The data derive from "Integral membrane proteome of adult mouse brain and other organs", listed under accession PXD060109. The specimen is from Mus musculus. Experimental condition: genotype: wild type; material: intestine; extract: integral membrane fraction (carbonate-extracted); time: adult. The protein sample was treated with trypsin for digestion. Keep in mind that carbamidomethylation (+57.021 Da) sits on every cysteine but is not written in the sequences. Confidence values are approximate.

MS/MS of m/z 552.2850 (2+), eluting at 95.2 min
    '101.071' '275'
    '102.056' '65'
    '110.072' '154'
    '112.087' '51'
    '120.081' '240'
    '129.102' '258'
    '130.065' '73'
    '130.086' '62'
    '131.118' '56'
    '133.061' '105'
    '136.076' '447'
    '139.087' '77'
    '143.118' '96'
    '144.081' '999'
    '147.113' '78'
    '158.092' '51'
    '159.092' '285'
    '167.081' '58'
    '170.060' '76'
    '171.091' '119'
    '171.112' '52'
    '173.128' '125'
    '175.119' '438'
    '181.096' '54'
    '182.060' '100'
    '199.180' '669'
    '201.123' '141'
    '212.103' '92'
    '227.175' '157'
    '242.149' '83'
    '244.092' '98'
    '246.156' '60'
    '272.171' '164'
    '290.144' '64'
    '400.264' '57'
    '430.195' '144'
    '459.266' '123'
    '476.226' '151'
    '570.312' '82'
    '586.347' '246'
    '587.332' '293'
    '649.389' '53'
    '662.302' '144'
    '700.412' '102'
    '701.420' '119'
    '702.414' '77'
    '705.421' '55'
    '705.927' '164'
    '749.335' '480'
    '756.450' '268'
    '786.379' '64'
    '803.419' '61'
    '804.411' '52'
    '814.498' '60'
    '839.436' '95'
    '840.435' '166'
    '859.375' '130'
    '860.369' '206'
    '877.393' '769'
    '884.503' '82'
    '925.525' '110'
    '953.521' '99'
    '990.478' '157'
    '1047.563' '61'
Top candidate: IIQSWWDR (prob. 99%)
PTMs: none; Formula: C52H74N14O13; Calculated mass: 1102.5560 Da; Protein: Bcl2-associated agonist of cell death (Bad, Q61337); Species: Mus musculus; Residues the ladder does not order: none
Interpreted peaks:
    '101.071' '275' Imm-Q
    '102.056' '65' none
    '110.072' '154' none
    '112.087' '51' Imm-R-NH3
    '120.081' '240' none
    '129.102' '258' none
    '130.065' '73' none
    '130.086' '62' none
    '131.118' '56' none
    '133.061' '105' none
    '136.076' '447' none
    '139.087' '77' none
    '143.118' '96' none
    '144.081' '999' none
    '147.113' '78' none
    '158.092' '51' y1-NH3
    '159.092' '285' Imm-W
    '167.081' '58' none
    '170.060' '76' none
    '171.091' '119' none
    '171.112' '52' none
    '173.128' '125' none
    '175.119' '438' y1
    '181.096' '54' none
    '182.060' '100' none
    '199.180' '669' a2
    '201.123' '141' none
    '212.103' '92' none
    '227.175' '157' b2
    '242.149' '83' none
    '244.092' '98' none
    '246.156' '60' none
    '272.171' '164' none
    '290.144' '64' y2
    '400.264' '57' none
    '430.195' '144' y6-H2O(2+)
    '459.266' '123' none
    '476.226' '151' y3
    '570.312' '82' none
    '586.347' '246' none
    '587.332' '293' none
    '649.389' '53' none
    '662.302' '144' y4
    '700.412' '102' none
    '701.420' '119' none
    '702.414' '77' none
    '705.421' '55' none
    '705.927' '164' none
    '749.335' '480' y5
    '756.450' '268' none
    '786.379' '64' none
    '803.419' '61' none
    '804.411' '52' none
    '814.498' '60' none
    '839.436' '95' none
    '840.435' '166' none
    '859.375' '130' y6-H2O
    '860.369' '206' y6-NH3
    '877.393' '769' y6
    '884.503' '82' none
    '925.525' '110' none
    '953.521' '99' none
    '990.478' '157' y7
    '1047.563' '61' none